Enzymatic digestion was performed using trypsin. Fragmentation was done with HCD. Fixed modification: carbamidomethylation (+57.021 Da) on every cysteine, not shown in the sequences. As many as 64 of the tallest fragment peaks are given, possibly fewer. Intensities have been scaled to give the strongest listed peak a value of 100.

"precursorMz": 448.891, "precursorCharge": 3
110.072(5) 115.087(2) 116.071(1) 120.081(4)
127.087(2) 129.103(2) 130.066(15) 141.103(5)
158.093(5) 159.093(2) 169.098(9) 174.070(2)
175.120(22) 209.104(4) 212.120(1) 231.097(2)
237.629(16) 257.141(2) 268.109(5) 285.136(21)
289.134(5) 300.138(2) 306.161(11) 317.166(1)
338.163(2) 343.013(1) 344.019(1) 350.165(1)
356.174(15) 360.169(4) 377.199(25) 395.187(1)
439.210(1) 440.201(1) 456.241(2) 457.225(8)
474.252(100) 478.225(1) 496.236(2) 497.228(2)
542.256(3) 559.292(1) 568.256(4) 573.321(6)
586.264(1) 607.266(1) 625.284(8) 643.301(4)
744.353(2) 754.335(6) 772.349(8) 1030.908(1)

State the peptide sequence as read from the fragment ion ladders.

Converting the precursor at m/z 448.891 (3+) to neutral mass gives 1343.651 Da.

Beginning at water plus a proton (19.018), read the y ions from the C-terminus:
y1 175.120: +156.102 = R
y2 306.161: +131.041 = M
y3 377.199: +71.038 = A
y4 474.252: +97.053 = P
y5 573.321: +99.069 = V
Gap from the last y ion to MH+: 771.34 = residues not identified by this step

Starting from a proton (1.007), the b series reads from the N-terminus:
b2 285.136: +284.129 = a gap that could be F + H
b3 356.174: +71.038 = A
b4 542.256: +186.082 = W
b5 643.301: +101.045 = T
b6 772.349: +129.048 = E

Partial sequence: [284.129]AWTEVPAMR.

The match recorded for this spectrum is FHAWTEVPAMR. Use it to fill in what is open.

FH weighs 284.127, for the gap of 284.129.
Peptide mass: 1343.644 Da (calculated).

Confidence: 99%
Marked peaks:
m/z 474.25: y4
m/z 377.20: y3
m/z 175.12: y1
m/z 285.14: b2
m/z 237.63: y4^2
m/z 356.17: b3
m/z 306.16: y2
m/z 169.10: int PA
m/z 457.23: y4-NH3
m/z 772.35: b6
m/z 573.32: y5
m/z 754.34: b6-H2O
m/z 110.07: H immonium
m/z 289.13: y2-NH3
m/z 158.09: y1-NH3
m/z 141.10: int PA-CO
m/z 209.10: int HA
m/z 120.08: F immonium
m/z 360.17: y3-NH3
m/z 643.30: b5
m/z 542.26: b4
m/z 496.24: int HAWT
m/z 744.35: a6
m/z 338.16: b3-H2O
m/z 300.14: int PAM
m/z 257.14: a2
m/z 456.24: y4-H2O
m/z 159.09: W immonium
m/z 231.10: int TE
m/z 395.19: int HAW